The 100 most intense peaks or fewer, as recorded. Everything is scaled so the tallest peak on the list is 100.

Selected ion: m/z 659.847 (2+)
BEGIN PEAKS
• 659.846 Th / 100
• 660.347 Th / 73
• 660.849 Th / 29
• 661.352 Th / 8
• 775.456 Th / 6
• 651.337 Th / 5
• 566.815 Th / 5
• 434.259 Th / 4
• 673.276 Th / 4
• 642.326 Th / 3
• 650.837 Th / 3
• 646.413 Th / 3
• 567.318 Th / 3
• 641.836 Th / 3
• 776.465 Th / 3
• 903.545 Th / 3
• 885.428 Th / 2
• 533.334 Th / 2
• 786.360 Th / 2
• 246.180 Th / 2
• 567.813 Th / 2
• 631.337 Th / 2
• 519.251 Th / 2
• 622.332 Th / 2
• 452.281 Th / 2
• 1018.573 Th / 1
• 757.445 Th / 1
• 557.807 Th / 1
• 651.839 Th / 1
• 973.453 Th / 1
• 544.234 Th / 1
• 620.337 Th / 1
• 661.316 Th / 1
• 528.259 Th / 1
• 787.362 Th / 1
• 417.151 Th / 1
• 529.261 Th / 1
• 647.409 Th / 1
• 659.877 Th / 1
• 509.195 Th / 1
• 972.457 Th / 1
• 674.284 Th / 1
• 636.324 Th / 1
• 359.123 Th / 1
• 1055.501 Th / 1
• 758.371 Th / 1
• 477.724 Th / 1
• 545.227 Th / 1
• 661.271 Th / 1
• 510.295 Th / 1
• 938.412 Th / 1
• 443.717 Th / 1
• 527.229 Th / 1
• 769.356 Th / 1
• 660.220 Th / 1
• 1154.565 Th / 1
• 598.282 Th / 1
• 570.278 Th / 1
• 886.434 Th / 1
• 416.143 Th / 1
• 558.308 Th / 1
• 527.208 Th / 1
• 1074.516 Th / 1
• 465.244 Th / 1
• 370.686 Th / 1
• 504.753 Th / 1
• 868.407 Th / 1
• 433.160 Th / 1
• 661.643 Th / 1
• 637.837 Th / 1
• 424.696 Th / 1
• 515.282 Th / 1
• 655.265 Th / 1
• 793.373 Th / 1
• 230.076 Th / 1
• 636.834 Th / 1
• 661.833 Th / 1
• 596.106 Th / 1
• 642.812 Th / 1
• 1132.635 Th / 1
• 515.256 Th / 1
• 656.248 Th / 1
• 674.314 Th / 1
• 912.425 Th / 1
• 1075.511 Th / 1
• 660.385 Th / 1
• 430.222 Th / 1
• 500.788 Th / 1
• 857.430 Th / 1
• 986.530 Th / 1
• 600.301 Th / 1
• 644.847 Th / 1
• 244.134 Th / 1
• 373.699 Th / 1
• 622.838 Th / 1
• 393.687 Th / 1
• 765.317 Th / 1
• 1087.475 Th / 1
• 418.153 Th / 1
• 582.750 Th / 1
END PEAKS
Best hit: GENDKELVSTVK, 99%
Mods: none
Explained intensity: 87%
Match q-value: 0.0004
Precursor neutral mass: 1317.679 Da
Peak labels: 246.180 y2+ +VK, 434.259 y4+ +ST, 533.334 y5+ +V, 646.413 y6+ +L, 775.456 y7+ +E, 903.545 y8+ +K, 452.281 y8++, 1018.573 y9+ +D, 1132.635 y10+ +N, 566.815 y10++, 631.337 y11++ +E, 416.143 b4+, 544.234 b5+ +K, 673.276 b6+ +E, 786.360 b7+ +L, 393.687 b7++, 885.428 b8+ +V, 972.457 b9+ +S, 757.445 y7-H2O+, 500.788 y9-H2O++, 557.807 y10-H2O++, 622.332 y11-H2O++, 527.208 b5-NH3+, 655.265 b6-H2O+, 656.248 b6-NH3+, 868.407 b8-NH3+, 477.724 b9-H2O++, 1055.501 b10-H2O+, 528.259 b10-H2O++, 1154.565 b11-H2O+, 758.371 a7+, 650.837 p-H2O++, 651.337 p-NH3++, 659.846 p++, 230.076 internal ND, 359.123 internal END, 558.308 y10-H2O++ 13C, 567.318 y10++ 13C, 622.838 y11-H2O++ 13C, 651.839 p-NH3++ 13C, 660.347 p++ 13C, 660.849 p++ 13C2, 661.352 p++ 13C3, 674.284 b6+ 13C, 776.465 y7+ 13C, 787.362 b7+ 13C, 886.434 b8+ 13C

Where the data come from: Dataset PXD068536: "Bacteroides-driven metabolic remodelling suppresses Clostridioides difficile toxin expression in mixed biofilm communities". The origin of the sample is Phocaeicola dorei CL02T00C15. Conditions of this sample: strain: CL02T00C15; medium: SAB+ broth. Protein cleavage by trypsin. MS/MS acquired on timsTOF Pro.